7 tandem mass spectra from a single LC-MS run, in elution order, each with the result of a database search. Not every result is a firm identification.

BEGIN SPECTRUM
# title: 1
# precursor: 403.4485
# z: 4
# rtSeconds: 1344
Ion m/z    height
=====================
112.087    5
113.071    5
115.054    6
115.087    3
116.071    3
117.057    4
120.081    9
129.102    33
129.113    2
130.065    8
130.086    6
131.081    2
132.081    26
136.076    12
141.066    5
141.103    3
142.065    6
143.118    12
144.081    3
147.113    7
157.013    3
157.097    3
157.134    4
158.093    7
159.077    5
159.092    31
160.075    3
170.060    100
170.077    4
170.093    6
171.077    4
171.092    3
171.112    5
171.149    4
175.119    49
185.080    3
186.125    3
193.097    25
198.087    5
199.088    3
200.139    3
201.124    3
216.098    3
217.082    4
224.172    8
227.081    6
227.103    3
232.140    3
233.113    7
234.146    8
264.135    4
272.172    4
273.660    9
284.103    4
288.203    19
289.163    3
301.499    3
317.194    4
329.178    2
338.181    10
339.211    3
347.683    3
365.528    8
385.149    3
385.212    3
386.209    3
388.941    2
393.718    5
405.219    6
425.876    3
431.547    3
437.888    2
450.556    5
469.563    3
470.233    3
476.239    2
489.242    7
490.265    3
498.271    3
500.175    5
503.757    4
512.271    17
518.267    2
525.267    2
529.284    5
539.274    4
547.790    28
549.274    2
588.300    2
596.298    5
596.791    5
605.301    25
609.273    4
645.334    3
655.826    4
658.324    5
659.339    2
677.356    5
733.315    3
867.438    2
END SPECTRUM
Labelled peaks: imm. R-NH3 112.087, imm. R 129.113, imm. Y 136.076, y1-NH3 158.093, imm. W 159.092, y1 175.119, internal GGT-H2O 198.087, internal GGT 216.098, y4²⁺ 273.660, y5-H2O²⁺ 329.178, y5²⁺ 338.181, y8³⁺ 365.528, y7-NH3²⁺ 503.757, y7²⁺ 512.271, y4-NH3 529.284, y8-NH3²⁺ 539.274, y8²⁺ 547.790, y9-H2O²⁺ 596.298, y9-NH3²⁺ 596.791, y9²⁺ 605.301, y10²⁺ 655.826, y5-NH3 658.324
Call: WGGTDAYK(+57.02)ESQRR
P(correct): 75%
Lower-ranked matches: other 25%

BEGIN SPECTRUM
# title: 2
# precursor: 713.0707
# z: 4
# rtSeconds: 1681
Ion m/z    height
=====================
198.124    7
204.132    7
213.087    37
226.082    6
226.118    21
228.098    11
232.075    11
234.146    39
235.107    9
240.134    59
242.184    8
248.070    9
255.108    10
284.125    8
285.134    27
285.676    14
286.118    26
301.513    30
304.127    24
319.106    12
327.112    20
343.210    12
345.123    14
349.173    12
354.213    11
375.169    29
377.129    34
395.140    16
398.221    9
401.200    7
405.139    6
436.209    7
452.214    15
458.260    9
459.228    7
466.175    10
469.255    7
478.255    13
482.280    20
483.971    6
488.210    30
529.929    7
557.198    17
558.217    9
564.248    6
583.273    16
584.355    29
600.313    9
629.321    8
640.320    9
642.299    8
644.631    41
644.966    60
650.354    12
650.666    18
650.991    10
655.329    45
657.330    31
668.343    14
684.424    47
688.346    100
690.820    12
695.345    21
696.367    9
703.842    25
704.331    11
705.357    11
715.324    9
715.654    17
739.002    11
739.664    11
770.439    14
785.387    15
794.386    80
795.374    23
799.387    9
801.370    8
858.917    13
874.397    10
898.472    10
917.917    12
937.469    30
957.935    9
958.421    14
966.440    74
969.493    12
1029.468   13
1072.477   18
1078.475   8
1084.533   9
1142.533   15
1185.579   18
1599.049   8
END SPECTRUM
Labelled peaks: b2 235.107, internal APA 240.134, internal APD 284.125, y5²⁺ 285.676, internal SC(+57.02)A 319.106, internal PSC(+57.02)-H2O 327.112, y3 343.210, internal PSC(+57.02) 345.123, b3-H2O 377.129, b3 395.140, internal PAAPD 452.214, y14³⁺ 459.228, b4 466.175, y10-H2O²⁺ 469.255, y10²⁺ 478.255, y4-NH3 482.280, y16³⁺ 529.929, internal PDPSC(+57.02) 557.198, y17³⁺ 583.273, y19³⁺ 644.631, y19³⁺ isotope 644.966, y14²⁺ 688.346, y21³⁺ 715.324, y21³⁺ isotope 715.654, y22³⁺ 739.002, y16-H2O²⁺ 785.387, y16²⁺ 794.386, y17²⁺ 874.397, y18²⁺ 917.917, y19-NH3²⁺ 957.935, y19²⁺ 966.440, y21²⁺ 1072.477, y11 1084.533
Call: FSC(+57.02)APAAPDPSC(+57.02)PDGPHEAGAGEARPAR picked at isotope +1
P(correct): 99%
Lower-ranked matches: none

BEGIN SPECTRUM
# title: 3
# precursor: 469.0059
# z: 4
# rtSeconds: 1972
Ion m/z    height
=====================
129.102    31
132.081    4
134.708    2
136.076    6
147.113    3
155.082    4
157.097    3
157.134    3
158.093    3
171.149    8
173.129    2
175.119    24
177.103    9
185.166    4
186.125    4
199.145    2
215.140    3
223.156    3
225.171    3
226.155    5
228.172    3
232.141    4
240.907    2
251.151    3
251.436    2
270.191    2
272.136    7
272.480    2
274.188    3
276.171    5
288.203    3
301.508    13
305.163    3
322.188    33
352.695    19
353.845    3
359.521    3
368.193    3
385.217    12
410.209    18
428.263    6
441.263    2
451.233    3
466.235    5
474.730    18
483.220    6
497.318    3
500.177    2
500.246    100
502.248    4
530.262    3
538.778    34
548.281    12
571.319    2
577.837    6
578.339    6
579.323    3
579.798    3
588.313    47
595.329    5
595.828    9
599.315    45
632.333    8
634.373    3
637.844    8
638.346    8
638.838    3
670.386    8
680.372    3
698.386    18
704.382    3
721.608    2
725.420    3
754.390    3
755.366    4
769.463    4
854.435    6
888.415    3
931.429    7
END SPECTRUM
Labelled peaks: y1-NH3 158.093, internal VV-CO 171.149, y1 175.119, internal VV 199.145, internal VK 228.172, b2 270.191, internal DR 272.136, y2-NH3 305.163, y2 322.188, y5²⁺ 352.695, y8³⁺ 359.521, b3-NH3 368.193, b3 385.217, y6²⁺ 410.209, y3 451.233, y7²⁺ 474.730, b4-NH3 483.220, b4 500.246, y8²⁺ 538.778, y4 548.281, a5 571.319, y9-NH3²⁺ 579.798, y9²⁺ 588.313, b5 599.315, y10²⁺ 637.844, y10²⁺ isotope 638.346, a6 670.386, b6-H2O 680.372, b6 698.386, y5 704.382, y7-NH3 931.429
Call: RLN(+0.98)DVVVKEDRPEFR
P(correct): 90%
Lower-ranked matches: none

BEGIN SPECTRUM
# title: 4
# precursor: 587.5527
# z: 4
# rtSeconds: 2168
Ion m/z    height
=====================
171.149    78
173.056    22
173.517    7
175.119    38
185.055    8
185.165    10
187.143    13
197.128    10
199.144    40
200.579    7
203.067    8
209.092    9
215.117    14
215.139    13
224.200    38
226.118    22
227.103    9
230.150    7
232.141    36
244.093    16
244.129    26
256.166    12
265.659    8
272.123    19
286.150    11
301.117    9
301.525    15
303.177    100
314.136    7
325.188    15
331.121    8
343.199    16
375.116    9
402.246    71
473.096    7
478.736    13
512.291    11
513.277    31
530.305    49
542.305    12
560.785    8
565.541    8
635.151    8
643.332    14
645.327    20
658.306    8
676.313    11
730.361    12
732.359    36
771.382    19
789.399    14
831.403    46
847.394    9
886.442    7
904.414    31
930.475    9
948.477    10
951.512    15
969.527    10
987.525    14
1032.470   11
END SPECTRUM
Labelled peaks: a2 171.149, internal DG 173.056, y1 175.119, internal DS-H2O 185.055, internal IT-CO 187.143, internal IT-H2O 197.128, b2 199.144, internal DS 203.067, y2-NH3 215.117, internal IT 215.139, internal TK 230.150, y2 232.141, internal DQ 244.093, internal KD 244.129, y5²⁺ 265.659, internal VDG 272.123, y3-NH3 286.150, y3 303.177, internal GDSD 375.116, y4 402.246, y5-NH3 513.277, y5 530.305, b10-NH3²⁺ 542.305, y6 645.327, y7 732.359, y8 847.394, y9 904.414, b9-H2O 969.527, y11 1032.470
Call: VVITKDETTIVDGAGDSDQVAGR picked at isotope +1
P(correct): 99%
Lower-ranked matches: none

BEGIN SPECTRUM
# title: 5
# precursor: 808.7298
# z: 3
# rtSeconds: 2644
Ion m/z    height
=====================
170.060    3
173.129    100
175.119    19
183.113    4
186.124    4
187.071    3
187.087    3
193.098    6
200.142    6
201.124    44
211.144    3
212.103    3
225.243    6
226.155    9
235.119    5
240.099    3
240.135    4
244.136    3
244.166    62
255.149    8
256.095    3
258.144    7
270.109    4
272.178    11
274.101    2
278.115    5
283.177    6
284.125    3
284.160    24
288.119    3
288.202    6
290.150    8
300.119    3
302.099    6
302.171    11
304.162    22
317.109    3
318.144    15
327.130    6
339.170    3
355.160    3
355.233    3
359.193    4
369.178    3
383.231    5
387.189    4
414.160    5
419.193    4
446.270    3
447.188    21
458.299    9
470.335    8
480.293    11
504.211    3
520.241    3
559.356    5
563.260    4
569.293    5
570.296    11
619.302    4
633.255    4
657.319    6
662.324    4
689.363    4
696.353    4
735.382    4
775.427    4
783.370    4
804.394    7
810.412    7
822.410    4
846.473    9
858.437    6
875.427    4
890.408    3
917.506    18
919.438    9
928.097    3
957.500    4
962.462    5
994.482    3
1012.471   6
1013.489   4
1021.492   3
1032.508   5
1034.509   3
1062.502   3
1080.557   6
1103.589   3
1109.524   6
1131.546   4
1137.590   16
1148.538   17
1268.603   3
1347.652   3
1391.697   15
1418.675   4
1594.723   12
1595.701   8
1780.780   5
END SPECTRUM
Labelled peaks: a2 173.129, b2-H2O 183.113, internal GK 186.124, internal GE 187.071, b2 201.124, internal PN 212.103, y2-H2O 226.155, internal TVG-H2O 240.135, y2 244.166, internal TVG 258.144, internal PGK 283.177, internal E(+57.02)P 284.125, b3-H2O 284.160, b3 302.171, internal PND 327.130, y3 359.193, b4-H2O 383.231, internal TVGE 387.189, internal SPND 414.160, internal PYE(+57.02) 447.188, internal YE(+57.02)PG 504.211, b6-H2O 569.293, y5 570.296, y6 657.319, y13²⁺ 696.353, y7 804.394, y8 875.427, y16²⁺ 919.438, y9 962.462, y18²⁺ 1012.471, y10 1109.524, y13 1391.697
Call: TVTVGEPYE(+57.02)PGKFSAFSPNDPK
P(correct): 70%
Lower-ranked matches: other 30%

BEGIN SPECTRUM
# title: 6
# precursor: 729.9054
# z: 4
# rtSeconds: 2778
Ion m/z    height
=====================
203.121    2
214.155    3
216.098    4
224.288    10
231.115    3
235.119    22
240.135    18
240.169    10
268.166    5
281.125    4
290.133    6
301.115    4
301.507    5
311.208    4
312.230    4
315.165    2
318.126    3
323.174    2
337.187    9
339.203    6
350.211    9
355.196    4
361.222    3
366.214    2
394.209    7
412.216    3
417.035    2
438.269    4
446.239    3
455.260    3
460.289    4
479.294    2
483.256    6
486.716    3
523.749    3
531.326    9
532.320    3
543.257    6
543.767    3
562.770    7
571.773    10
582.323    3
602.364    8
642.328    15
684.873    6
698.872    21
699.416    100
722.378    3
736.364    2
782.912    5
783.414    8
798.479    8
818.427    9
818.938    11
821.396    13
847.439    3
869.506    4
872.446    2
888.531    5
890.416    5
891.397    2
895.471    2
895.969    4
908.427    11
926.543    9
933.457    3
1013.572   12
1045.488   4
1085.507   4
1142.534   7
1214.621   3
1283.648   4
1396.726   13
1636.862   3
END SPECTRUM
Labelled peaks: internal SGA 216.098, internal PH 235.119, internal PAA 240.135, internal PGI 268.166, b3 312.230, internal GISG 315.165, internal PAAP 337.187, internal APGI 339.203, y7²⁺ 350.211, internal PGIS 355.196, y3 361.222, internal PAAPG 394.209, internal PGISG 412.216, internal PAAVV 438.269, y10-NH3²⁺ 455.260, y4 460.289, internal PGISGA 483.256, y5 531.326, y6 602.364, b12²⁺ 642.328, b13²⁺ 698.872, y7 699.416, b15²⁺ 782.912, b15²⁺ isotope 783.414, y8 798.479, b16²⁺ 818.427, y9 869.506, b18²⁺ 895.471, b18²⁺ isotope 895.969, y10 926.543, y11 1013.572, b12 1283.648, b13 1396.726
Call: VVLPHDAHATQNIPAAPGISGAVPAAVVSR picked at isotope +1
P(correct): 99%
Lower-ranked matches: none

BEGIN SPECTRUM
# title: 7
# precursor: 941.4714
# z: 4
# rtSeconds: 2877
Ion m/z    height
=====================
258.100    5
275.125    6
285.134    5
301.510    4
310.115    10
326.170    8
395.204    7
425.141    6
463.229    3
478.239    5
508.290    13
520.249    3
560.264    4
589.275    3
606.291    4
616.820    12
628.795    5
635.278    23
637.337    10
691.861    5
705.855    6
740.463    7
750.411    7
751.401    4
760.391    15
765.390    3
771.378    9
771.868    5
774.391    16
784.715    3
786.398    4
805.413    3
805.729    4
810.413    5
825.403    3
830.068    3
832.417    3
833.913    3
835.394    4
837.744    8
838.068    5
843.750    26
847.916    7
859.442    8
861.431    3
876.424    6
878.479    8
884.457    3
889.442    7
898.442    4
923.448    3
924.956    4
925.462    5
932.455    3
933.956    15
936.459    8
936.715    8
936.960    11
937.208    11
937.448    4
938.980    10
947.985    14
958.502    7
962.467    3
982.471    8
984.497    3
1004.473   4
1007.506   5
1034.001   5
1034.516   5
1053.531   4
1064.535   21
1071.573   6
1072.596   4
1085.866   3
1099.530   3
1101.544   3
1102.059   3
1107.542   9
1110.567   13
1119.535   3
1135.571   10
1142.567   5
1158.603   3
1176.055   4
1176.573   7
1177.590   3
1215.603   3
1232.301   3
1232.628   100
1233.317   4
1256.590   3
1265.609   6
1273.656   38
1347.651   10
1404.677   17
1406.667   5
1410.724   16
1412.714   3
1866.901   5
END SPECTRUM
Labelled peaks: internal HH 275.125, internal HF 285.134, internal DHG 310.115, internal PLD 326.170, y3 395.204, internal DHGD 425.141, internal PLDH 463.229, b4 478.239, y4 508.290, internal PLDHG 520.249, b5-NH3 589.275, b5 606.291, y11²⁺ 616.820, internal PLDHGD 635.278, y5 637.337, b13²⁺ 705.855, y6 750.411, b14-H2O²⁺ 765.390, y14²⁺ 771.378, b14²⁺ 774.391, b21³⁺ 786.398, b22³⁺ 805.413, y22³⁺ 830.068, b23³⁺ 843.750, b15²⁺ 847.916, b8 859.442, y7-NH3 861.431, y16-H2O²⁺ 876.424, y7 878.479, b16-H2O²⁺ 889.442, b16²⁺ 898.442, y17-H2O²⁺ 924.956, y17-H2O²⁺ isotope 925.462, y17²⁺ 933.956, precursor-H2O⁴⁺ 936.459, precursor-NH3⁴⁺ 936.715, precursor-NH3⁴⁺ isotope 936.960, precursor-NH3⁴⁺ 2nd isotope 937.208, b17-H2O²⁺ 938.980, b17²⁺ 947.985, b9 958.502, b28³⁺ 1004.473, y8 1007.506, y19²⁺ 1034.001, y9 1064.535, b10 1071.573, b20-H2O²⁺ 1101.544, b20-NH3²⁺ 1102.059, y20²⁺ 1107.542, b20²⁺ 1110.567, y10 1135.571, y21²⁺ 1176.055, y11-NH3 1215.603, y11 1232.628, b23-NH3²⁺ 1256.590, b12 1273.656, y12 1347.651, y13 1404.677, b13 1410.724, y17 1866.901
Call: ASYRQPGVVLSDHHFTVPLDHGDPAGEQIELYGR picked at isotope +2
P(correct): 99%
Lower-ranked matches: none

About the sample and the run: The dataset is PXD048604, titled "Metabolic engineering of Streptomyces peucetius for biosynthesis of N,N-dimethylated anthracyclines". organism=Streptomyces peucetius subsp. caesius. Protease: trypsin. Fragmentation was carried out by HCD, with Q Exactive HF as the instrument.